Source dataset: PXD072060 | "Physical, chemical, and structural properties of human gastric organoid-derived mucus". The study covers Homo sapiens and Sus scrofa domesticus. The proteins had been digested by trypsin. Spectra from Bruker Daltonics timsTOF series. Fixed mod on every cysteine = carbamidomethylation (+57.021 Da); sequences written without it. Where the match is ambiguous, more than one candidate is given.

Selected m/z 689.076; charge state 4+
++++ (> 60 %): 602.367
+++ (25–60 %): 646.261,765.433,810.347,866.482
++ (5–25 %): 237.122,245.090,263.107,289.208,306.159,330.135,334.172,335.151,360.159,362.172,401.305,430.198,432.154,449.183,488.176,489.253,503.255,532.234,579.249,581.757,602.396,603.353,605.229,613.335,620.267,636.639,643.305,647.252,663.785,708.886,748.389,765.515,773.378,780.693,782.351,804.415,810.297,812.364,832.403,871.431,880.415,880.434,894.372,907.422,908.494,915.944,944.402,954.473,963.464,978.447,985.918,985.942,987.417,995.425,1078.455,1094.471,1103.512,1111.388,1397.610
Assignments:
* 602.367 = y5
* 765.433 = y6
* 866.482 = y7
* 880.415 = y16^2+
* 1103.512 = y20^2+
* 449.183 = b3
* 810.347 = b6
* 944.402 = b17^2+
* 748.389 = y6-NH3
* 489.253 = y8-H2O^2+
* 871.431 = y16-H2O^2+
* 963.464 = y18-H2O^2+
* 985.918 = b18-H2O^2+
* 306.159 = a2
* 782.351 = a6
* 360.159 = internal DFP
* 362.172 = internal FDV
Ranking:
* WFDVDFPSPGPHGGDFETYSNILR, strong, 90%
Bonds covered: 7 of 23
Precursor neutral mass: 2752.275 Da